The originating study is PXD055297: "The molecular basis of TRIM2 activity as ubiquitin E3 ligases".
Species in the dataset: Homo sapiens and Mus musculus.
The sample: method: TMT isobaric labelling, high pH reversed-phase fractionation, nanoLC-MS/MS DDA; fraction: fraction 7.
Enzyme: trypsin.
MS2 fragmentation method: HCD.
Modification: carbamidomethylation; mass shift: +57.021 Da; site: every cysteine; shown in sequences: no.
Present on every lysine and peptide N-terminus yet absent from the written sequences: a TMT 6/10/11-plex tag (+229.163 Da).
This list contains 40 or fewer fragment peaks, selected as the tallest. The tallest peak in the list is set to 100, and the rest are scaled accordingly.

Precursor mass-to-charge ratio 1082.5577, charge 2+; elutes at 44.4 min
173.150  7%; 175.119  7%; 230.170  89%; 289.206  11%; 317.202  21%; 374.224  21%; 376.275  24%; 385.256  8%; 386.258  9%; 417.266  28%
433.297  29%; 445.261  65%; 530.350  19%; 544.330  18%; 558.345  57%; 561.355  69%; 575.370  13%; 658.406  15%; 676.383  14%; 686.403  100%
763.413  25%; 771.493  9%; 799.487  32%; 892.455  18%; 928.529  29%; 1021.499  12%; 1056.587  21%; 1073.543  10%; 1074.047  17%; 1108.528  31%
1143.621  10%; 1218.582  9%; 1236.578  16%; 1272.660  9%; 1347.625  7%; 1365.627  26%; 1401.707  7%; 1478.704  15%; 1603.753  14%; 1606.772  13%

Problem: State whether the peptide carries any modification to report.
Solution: No, none.

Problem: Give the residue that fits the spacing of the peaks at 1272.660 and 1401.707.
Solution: Gap of 129.047 observed, consistent with residue mass 129.043 for glutamate (E).

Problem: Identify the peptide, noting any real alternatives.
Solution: SGALQIEQSEESDQGK
Confidence: 99%
Competing matches: -

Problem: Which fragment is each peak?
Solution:
b5+ 686.403
whole tag 230.170
y3+ 561.355
b3+ 445.261
b4+ 558.345
b6+ 799.487
y8+ 1108.528
y2+ 433.297
b7+ 928.529
a3+ 417.266
y10+ 1365.627
y5+ 763.413
y1+ 376.275
b1+ 317.202
b8+ 1056.587
b2+ 374.224
a4+ 530.350
y3-NH3+ 544.330
y6+ 892.455
prec-NH3++ 1074.047
y9+ 1236.578
a5+ 658.406
y11+ 1478.704
y4+ 676.383
b13+ 1603.753
y12+ 1606.772
y7+ 1021.499
a1+ 289.206
b9+ 1143.621
a6+ 771.493
b10+ 1272.660
y9-H2O+ 1218.582
y10-H2O+ 1347.625
b11+ 1401.707

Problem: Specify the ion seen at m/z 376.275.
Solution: m/z 376.275 represents y1+, namely the last residue (K), charge 1+.

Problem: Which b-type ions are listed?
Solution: b1, b2, b3, b4, b5, b6, b7, b8, b9, b10, b11 and b13.